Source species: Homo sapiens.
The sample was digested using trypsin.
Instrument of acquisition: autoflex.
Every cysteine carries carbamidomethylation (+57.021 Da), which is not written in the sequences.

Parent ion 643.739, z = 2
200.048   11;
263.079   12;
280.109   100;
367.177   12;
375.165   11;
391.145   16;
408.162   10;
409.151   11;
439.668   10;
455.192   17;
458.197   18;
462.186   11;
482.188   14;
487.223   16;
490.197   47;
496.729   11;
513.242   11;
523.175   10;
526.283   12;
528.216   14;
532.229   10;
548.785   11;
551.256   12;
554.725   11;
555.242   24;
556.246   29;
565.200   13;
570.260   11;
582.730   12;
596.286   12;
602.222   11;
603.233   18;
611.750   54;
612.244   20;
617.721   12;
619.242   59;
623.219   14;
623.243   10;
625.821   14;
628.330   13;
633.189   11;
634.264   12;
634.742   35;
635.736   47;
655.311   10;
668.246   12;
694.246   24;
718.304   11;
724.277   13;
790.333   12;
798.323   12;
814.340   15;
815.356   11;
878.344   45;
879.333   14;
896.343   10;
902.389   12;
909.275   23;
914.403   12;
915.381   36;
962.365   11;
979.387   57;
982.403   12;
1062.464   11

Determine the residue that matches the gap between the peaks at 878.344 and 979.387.
Peak-to-peak difference 101.043; matches threonine (T), residue mass 101.048.

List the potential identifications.
#1 CFTCVM[Oxidation]CHR | 90%

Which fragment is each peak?
  280.11 a2
  391.15 b3-H2O
  409.15 b3
  439.67 y6++
  458.20 y7-CH4SO++
  490.20 y7++
  554.73 y8-H2O++
  555.24 y4-CH4SO
  602.22 y4-NH3
  611.75 prec-CH4SO++
  619.24 y4
  634.74 prec-H2O++
  668.25 b5
  718.30 y5
  814.34 y6-CH4SO
  878.34 y6
  915.38 y7-CH4SO
  962.37 y7-NH3
  979.39 y7

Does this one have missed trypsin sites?
Missed cleavages: none.

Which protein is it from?
Lipoma-preferred partner (LPP, Q93052), residues 499 to 507.